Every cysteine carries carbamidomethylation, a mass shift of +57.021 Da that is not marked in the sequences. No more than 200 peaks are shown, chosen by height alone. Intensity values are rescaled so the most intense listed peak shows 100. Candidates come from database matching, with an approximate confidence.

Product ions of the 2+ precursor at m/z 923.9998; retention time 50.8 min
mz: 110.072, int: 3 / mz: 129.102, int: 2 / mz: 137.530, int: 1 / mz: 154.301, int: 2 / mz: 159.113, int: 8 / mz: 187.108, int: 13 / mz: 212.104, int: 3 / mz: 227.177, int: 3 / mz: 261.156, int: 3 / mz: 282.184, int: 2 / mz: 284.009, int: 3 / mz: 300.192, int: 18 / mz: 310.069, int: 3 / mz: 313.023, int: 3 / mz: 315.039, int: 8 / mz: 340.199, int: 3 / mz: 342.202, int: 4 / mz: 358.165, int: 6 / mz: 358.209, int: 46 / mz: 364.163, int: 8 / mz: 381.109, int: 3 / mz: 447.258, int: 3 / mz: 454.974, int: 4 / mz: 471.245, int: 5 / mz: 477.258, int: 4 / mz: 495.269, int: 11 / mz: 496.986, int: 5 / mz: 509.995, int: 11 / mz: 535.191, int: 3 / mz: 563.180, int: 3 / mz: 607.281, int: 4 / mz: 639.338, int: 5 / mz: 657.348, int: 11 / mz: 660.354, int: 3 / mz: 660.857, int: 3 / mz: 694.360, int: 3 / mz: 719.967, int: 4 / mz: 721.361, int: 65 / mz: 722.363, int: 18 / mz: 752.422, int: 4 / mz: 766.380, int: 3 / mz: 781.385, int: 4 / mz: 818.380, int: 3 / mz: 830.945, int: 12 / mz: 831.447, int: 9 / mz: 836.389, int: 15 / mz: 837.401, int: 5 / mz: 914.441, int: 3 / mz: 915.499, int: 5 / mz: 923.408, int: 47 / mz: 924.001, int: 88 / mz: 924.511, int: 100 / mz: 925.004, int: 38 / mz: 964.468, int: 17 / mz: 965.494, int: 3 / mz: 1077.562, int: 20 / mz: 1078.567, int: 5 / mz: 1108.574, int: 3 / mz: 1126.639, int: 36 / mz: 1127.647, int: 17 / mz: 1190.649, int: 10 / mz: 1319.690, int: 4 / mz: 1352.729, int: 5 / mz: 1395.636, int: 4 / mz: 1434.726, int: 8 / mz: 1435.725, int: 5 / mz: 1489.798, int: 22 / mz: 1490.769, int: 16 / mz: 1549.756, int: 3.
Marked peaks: 261.156 [y2+ +NK], 358.209 [y3+ +P], 495.269 [y4+ +H], 721.361 [y6+ +PE], 836.389 [y7+ +D], 1077.562 [y9+ +LK], 1190.649 [y10+ +I], 1319.690 [y11+ +E], 660.354 [y11++], 1434.726 [y12+ +D], 830.945 [y14++ +LL], 187.108 [b2+ +SV], 300.192 [b3+ +L], 657.348 [b6+ +LDE], 1126.639 [b10+], 1352.729 [b12+ +PE], 1489.798 [b13+ +H], 129.102 [y1-H2O+], 340.199 [y3-H2O+], 477.258 [y4-H2O+], 607.281 [y5-NH3+], 818.380 [y7-H2O+], 282.184 [b3-H2O+], 639.338 [b6-H2O+], 752.422 [b7-H2O+], 159.113 [a2+], 915.499 [precursor-NH3++], 924.001 [precursor++], 212.104 [PN internal], 227.177 [LL internal], 342.202 [LLD internal], 364.163 [PEH internal], 471.245 [LLDE internal], 110.072 [immonium H], 660.857 [y11++ iso1], 722.363 [y6+ iso1], 831.447 [y14++ iso1], 1078.567 [y9+ iso1], 1127.647 [b10+ iso1], 1435.725 [y12+ iso1]
Match: SVLLDEILKDPEHPNK
Reliability: near certain, 99%
Mods: none | Elemental formula: C82H135N21O27 | Mass error: +0.8 ppm | Intensity explained: 62% | Backbone bonds with an ion: 11 of 15 | Organism: Homo sapiens | Precursor neutral mass: 1845.985 Da | Order not shown by the fragments: S1-V2, L8-K9, P11-E12, N15-K16

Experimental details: The origin of the sample is Homo sapiens. Digestion of the proteins employed trypsin. The spectra were recorded with HCD fragmentation.